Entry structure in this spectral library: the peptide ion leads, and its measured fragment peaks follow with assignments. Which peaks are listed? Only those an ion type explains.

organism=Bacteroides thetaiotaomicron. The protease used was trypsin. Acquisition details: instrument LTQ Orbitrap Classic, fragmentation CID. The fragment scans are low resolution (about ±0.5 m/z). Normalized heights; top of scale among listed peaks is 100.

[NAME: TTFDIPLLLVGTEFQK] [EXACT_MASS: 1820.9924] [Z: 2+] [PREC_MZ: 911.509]
mass,Abund,assignment
422.4,7,y3
447.3,15,b4-H2O
551.3,11,y4
560.1,11,b5-H2O
578.2,14,b5
652.4,14,y5
691.4,10,y6-H2O
709.5,43,y6
760.6,7,a7
808.6,24,y7
809.7,6,y7 iso1
810.7,7,y14²⁺
860.9,5,y15²⁺
902.5,35,parent-H2O²⁺
986.7,8,a9
996.7,10,b9-H2O
1014.6,14,b9
1034.6,8,y9
1095.5,14,b10-H2O
1113.5,32,b10
1114.7,7,b10 iso1
1152.6,8,b11-H2O
1244.7,100,y11
1245.7,9,y11 iso1
1357.7,7,y12
1547.7,6,b14
$$$$
Certainty: high, 90%